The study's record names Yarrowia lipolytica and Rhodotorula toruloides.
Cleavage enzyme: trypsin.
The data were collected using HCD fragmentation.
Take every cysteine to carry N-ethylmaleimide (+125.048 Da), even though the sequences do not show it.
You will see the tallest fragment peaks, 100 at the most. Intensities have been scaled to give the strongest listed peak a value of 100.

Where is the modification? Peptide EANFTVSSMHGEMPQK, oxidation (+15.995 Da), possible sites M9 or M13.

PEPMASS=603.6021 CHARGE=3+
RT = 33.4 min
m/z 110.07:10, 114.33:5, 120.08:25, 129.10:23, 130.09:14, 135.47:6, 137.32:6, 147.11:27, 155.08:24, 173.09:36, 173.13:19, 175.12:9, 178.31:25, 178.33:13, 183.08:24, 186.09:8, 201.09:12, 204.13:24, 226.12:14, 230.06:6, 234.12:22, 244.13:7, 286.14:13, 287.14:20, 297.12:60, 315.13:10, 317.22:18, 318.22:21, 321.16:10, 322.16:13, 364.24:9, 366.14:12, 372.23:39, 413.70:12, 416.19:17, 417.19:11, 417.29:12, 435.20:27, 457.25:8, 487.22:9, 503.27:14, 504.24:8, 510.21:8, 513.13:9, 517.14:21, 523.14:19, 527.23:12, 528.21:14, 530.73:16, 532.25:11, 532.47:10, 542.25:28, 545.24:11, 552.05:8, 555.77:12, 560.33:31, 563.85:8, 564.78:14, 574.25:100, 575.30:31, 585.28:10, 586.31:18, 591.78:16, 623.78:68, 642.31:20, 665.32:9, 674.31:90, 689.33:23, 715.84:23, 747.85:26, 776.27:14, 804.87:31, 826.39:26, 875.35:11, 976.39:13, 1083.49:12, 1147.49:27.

y4 at 503.27, y6 at 689.33 and y7 at 826.39 can be matched with the modification on M9, but not with it on M13. The answer is M9, corresponding to EANFTVSSM(+15.99)HGEMPQK.

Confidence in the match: almost certain
Peak annotations:
574.25	y10^2
674.31	y12^2
623.78	y11^2
297.12	b3-H2O
372.23	y3
173.09	a2
804.87	y14^2
542.25	y10-CH4SO^2
147.11	y1
1147.49	y10
747.85	y13^2
826.39	y7
120.08	imm(F)
183.08	b2-H2O
715.84	y13-CH4SO^2
689.33	y6
129.10	y1-H2O
642.31	y12-CH4SO^2
591.78	y11-CH4SO^2
530.73	y9^2
130.09	y1-NH3
226.12	PQ internal
503.27	y4
201.09	b2
413.70	y7^2
545.24	b5-H2O
110.07	imm(H)
315.13	b3
665.32	y12-H2O^2
487.22	y8^2
186.09	AN internal